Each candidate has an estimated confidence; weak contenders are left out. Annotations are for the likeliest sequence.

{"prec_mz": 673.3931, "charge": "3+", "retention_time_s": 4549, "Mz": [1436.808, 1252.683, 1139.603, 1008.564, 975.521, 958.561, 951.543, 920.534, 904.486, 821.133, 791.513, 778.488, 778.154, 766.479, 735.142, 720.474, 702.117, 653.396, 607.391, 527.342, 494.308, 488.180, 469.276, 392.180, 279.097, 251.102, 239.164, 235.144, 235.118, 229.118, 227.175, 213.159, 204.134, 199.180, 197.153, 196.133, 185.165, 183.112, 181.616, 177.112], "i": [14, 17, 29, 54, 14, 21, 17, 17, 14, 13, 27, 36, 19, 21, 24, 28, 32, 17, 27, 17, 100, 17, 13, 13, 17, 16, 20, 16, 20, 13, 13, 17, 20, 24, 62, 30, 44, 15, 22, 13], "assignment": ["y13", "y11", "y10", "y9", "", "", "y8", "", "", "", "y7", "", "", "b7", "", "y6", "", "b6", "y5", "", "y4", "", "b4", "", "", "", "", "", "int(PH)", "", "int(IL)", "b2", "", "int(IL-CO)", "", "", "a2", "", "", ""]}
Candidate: IVQQIAILMGC(cam)AILPHLK
Match probability: 99%
Close rivals: none found
Mods: carbamidomethylation on C11 | Chemical formula: C92H160N24O22S2 | Calculated monoisotopic mass: 2017.1580 Da | Matched intensity: 50% | Bond coverage: 12 of 17 | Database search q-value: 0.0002 | Order taken from the database: I1-V2, P15-K18

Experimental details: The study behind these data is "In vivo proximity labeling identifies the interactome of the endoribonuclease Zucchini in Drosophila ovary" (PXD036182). The sample was sourced from Drosophila melanogaster. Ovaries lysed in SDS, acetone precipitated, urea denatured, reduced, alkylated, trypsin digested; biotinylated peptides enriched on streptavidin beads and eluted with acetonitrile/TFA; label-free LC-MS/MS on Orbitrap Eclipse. Sample conditions: material: ovary; extract: streptavidin-enriched biotinylated peptides. Digested with trypsin. Spectra were acquired by HCD fragmentation; the instrument was Orbitrap Eclipse.